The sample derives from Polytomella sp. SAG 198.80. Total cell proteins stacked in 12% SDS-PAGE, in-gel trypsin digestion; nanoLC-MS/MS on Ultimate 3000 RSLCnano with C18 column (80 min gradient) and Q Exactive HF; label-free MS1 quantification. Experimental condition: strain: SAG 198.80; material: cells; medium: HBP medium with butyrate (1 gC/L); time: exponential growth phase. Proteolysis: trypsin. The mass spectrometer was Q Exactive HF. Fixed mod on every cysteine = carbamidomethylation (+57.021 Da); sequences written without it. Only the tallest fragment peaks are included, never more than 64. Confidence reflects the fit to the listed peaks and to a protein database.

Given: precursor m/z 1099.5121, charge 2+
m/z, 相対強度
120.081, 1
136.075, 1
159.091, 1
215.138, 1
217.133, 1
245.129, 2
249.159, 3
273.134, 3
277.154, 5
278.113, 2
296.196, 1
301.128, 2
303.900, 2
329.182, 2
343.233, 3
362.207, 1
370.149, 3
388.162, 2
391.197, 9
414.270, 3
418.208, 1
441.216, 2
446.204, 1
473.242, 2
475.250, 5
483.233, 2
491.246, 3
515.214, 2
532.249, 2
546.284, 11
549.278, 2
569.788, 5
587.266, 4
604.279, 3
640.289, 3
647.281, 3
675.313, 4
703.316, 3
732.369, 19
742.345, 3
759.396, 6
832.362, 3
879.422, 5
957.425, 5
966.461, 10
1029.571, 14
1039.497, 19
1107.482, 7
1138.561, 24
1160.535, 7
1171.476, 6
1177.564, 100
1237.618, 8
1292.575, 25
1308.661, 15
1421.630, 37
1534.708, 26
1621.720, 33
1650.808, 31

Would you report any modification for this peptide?
No modifications to list.

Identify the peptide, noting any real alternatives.
LYNWSIEDPNSFWAEQAK
Match confidence: very high
Next best: nothing close

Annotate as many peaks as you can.
475.250: y4+, 546.284: y5+ +A, 732.369: y6+ +W, 879.422: y7+ +F, 966.461: y8+ +S, 1177.564: y10+ +PN, 1292.575: y11+ +D, 1421.630: y12+ +E, 1534.708: y13+ +I, 1621.720: y14+ +S, 277.154: b2+ +LY, 391.197: b3+ +N, 329.182: y3-NH3+, 532.249: y9-NH3++, 1160.535: y10-NH3+, 647.281: b5-NH3+, 759.396: b6-H2O+, 249.159: a2+, 273.134: int NW-CO, 278.113: int YN, 301.128: int NW, 370.149: int NWS-H2O, 388.162: int NWS, 446.204: int PNSF, 703.316: int PNSFWA, 120.081: imm. F, 136.075: imm. Y, 159.091: imm. W
Probably mixed in: IAEERPDVEVVAINDPFIDGEYM[Oxidation]AYM[Oxidation]FK/3 at m/z 1098.52, with 441.216: y3+, 604.279: y4+, 675.313: y5+, 1039.497: b9+, 1138.561: b10+, 1171.476: y9+